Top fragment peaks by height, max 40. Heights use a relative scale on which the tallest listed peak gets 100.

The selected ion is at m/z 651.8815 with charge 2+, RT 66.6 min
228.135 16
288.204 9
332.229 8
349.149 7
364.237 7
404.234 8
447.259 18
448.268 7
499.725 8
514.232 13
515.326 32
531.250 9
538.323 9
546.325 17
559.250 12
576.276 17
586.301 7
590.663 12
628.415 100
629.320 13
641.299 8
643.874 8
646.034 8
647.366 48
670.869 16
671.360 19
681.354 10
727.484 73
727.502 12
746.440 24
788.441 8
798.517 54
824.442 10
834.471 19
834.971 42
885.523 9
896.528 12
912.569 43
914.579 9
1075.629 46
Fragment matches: 288.204 -> y2+, 515.326 -> y4+, 628.415 -> y5+, 727.484 -> y6+, 798.517 -> y7+, 912.569 -> y8+, 1075.629 -> y9+, 538.323 -> y9++, 228.135 -> b2+, 576.276 -> b5+, 788.441 -> b7+, 448.268 -> y8-NH3++, 559.250 -> b5-NH3+, 349.149 -> internal-YNA
Proposed peptide: LNYNAVIVQIR (confident)
PTMs: none | Formula: C59H99N17O16 | Precursor mass error: +2.2 ppm | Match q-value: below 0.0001 | Residues the ladder does not order: L1-N2, V8-Q9, I10-R11

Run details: Biological source: Flavobacterium johnsoniae. Sample details: medium: CYE medium. Digest: trypsin. Instrument of acquisition: timsTOF Pro.